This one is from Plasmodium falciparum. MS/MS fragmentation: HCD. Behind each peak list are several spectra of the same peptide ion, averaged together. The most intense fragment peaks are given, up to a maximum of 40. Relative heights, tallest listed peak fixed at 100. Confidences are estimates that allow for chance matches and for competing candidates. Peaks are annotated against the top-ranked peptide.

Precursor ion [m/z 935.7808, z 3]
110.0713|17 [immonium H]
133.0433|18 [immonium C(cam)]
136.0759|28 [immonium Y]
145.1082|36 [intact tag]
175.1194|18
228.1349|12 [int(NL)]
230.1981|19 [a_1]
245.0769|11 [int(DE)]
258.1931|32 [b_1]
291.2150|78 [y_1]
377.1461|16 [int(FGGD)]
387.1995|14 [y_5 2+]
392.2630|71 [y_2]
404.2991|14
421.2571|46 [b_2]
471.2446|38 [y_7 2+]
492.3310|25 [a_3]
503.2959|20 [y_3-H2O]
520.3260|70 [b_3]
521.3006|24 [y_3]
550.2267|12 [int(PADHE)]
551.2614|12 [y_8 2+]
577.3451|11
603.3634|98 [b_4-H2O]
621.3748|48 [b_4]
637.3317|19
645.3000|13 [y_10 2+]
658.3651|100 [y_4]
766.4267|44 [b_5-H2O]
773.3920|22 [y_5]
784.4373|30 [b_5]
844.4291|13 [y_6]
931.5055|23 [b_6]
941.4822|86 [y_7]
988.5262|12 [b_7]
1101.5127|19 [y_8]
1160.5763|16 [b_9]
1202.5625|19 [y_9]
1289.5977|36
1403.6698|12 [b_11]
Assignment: [+144.1021]-LYVTYFGGDENLSTC[+57.0215]PADHETK[+144.1021]
ID confidence: 99%
Modifications: an iTRAQ 4-plex tag on the N-terminus, carbamidomethylation on C15 and an iTRAQ 4-plex tag on K22; Molecular formula: C118[13C]6H185N29[15N]2O41S; Monoisotopic mass: 2804.3207 Da; Share of listed intensity explained: 92%; Bond coverage: 19 of 21